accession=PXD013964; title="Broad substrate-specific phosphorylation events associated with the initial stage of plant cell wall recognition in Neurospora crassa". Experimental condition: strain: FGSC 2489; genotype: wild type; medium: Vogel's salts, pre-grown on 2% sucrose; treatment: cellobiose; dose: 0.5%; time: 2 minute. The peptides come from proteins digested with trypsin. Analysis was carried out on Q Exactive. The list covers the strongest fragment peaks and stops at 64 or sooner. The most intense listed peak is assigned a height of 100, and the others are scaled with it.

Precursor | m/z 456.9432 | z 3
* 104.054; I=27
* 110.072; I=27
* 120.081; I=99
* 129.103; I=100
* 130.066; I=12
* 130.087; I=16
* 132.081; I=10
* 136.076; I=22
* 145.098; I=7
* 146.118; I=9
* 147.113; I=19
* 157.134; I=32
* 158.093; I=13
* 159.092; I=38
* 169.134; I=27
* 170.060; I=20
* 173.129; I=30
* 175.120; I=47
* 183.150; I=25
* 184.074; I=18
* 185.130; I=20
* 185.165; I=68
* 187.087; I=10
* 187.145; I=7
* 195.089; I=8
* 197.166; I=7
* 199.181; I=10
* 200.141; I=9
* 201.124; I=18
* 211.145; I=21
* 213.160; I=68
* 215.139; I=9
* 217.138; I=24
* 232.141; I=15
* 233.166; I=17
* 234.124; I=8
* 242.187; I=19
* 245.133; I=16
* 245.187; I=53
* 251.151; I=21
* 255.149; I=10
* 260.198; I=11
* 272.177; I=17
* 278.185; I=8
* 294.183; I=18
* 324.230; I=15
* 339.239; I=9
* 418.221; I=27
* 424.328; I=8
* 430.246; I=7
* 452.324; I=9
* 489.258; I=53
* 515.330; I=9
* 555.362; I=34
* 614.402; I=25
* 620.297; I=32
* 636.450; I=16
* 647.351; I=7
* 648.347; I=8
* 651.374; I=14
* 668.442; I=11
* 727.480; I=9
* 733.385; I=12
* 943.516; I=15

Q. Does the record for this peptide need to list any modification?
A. No modification to report.

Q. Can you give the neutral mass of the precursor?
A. Neutral mass = 3 × (m/z − 1.00728) = 1367.808 Da.

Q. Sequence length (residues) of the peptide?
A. The peptide has 12 residues.

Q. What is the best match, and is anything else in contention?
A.
#1 ALLKPILMAWGR, 99%

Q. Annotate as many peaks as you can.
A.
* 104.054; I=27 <imm. M>
* 110.072; I=27 <?>
* 120.081; I=99 <?>
* 129.103; I=100 <?>
* 130.066; I=12 <?>
* 130.087; I=16 <?>
* 132.081; I=10 <?>
* 136.076; I=22 <?>
* 145.098; I=7 <?>
* 146.118; I=9 <?>
* 147.113; I=19 <?>
* 157.134; I=32 <a2>
* 158.093; I=13 <y1-NH3>
* 159.092; I=38 <imm. W>
* 169.134; I=27 <?>
* 170.060; I=20 <?>
* 173.129; I=30 <?>
* 175.120; I=47 <y1>
* 183.150; I=25 <?>
* 184.074; I=18 <?>
* 185.130; I=20 <b2>
* 185.165; I=68 <?>
* 187.087; I=10 <?>
* 187.145; I=7 <?>
* 195.089; I=8 <?>
* 197.166; I=7 <?>
* 199.181; I=10 <?>
* 200.141; I=9 <?>
* 201.124; I=18 <?>
* 211.145; I=21 <?>
* 213.160; I=68 <?>
* 215.139; I=9 <?>
* 217.138; I=24 <?>
* 232.141; I=15 <y2>
* 233.166; I=17 <?>
* 234.124; I=8 <?>
* 242.187; I=19 <?>
* 245.133; I=16 <y4++>
* 245.187; I=53 <?>
* 251.151; I=21 <?>
* 255.149; I=10 <?>
* 260.198; I=11 <?>
* 272.177; I=17 <?>
* 278.185; I=8 <?>
* 294.183; I=18 <?>
* 324.230; I=15 <internal PIL>
* 339.239; I=9 <internal LKP>
* 418.221; I=27 <y3>
* 424.328; I=8 <?>
* 430.246; I=7 <?>
* 452.324; I=9 <internal LLKP>
* 489.258; I=53 <y4>
* 515.330; I=9 <?>
* 555.362; I=34 <?>
* 614.402; I=25 <?>
* 620.297; I=32 <y5>
* 636.450; I=16 <b6>
* 647.351; I=7 <?>
* 648.347; I=8 <?>
* 651.374; I=14 <?>
* 668.442; I=11 <?>
* 727.480; I=9 <?>
* 733.385; I=12 <y6>
* 943.516; I=15 <y8>

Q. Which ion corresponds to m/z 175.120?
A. The m/z 175.120 peak is y1, meaning the last residue (R), charge 1+.

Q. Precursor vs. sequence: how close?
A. The expected m/z is 456.9443, making the error -2.5 ppm.